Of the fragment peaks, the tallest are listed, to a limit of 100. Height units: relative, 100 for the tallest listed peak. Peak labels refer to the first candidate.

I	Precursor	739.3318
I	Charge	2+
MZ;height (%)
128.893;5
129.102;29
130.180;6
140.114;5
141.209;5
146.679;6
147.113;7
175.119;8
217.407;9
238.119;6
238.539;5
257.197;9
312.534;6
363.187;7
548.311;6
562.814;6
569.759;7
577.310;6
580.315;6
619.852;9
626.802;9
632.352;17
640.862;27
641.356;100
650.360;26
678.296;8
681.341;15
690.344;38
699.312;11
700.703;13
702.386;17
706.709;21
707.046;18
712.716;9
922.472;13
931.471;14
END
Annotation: none
Peptide call: unassigned
Precursor neutral mass: 1476.649 Da

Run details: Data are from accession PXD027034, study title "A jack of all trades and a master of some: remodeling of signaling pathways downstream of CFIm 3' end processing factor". This sample is of Homo sapiens origin. Sample details: material: cultured cells (cell line). What were the spectra measured on? Q Exactive HF.